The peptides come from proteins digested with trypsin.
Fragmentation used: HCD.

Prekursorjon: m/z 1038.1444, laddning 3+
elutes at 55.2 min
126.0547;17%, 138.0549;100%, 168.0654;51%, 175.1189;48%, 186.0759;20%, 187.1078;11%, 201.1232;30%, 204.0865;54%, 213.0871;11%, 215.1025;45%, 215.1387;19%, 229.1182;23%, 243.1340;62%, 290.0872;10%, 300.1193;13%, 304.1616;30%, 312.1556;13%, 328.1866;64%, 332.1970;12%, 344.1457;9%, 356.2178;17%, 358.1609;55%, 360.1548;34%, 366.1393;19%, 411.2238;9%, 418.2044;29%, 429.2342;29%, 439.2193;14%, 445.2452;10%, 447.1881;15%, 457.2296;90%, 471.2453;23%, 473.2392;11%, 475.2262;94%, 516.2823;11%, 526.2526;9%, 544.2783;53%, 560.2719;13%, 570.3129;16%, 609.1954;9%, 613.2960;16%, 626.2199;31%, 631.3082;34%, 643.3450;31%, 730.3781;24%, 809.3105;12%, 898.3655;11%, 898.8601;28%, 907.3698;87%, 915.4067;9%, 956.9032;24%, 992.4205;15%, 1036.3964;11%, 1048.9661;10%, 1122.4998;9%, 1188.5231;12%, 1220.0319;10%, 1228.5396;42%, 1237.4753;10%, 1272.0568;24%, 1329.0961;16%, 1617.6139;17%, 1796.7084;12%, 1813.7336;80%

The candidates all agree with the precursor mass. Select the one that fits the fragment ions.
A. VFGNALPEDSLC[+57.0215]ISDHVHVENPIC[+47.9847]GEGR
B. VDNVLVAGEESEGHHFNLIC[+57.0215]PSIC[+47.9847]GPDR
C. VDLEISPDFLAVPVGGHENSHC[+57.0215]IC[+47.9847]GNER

C fits best. Matched fragment ions of the b and y series: 4 for A, 2 for B and 21 for C.

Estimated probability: 90%
Fragment ions: 175.1189 y_1, 187.1078 a_2, 201.1232 internal-IS, 213.0871 internal-PD, 215.1025 b_2, 215.1387 internal-LE-CO, 229.1182 internal-DL, 243.1340 internal-LE, 300.1193 internal-SPD, 304.1616 y_2, 328.1866 b_3, 332.1970 internal-FLA, 356.2178 internal-LEI, 358.1609 internal-DLE, 360.1548 internal-PDF, 418.2044 y_3, 429.2342 a_4, 439.2193 b_4-H2O, 447.1881 internal-SPDF, 457.2296 b_4, 471.2453 internal-DLEI, 473.2392 internal-PDFL, 475.2262 y_4, 544.2783 internal-PDFLA, 570.3129 b_5, 609.1954 y_5-NH3, 626.2199 y_5, 643.3450 internal-PDFLAV, 809.3105 y_14 2+, 898.3655 y_16-H2O 2+, 898.8601 y_16-NH3 2+, 907.3698 y_16 2+, 956.9032 y_17 2+, 992.4205 y_18 2+, 1036.3964 y_8, 1048.9661 y_19 2+, 1122.4998 y_20 2+, 1220.0319 y_22-NH3 2+, 1228.5396 y_22 2+, 1237.4753 y_10, 1272.0568 y_23 2+, 1617.6139 y_14, 1796.7084 y_16-NH3, 1813.7336 y_16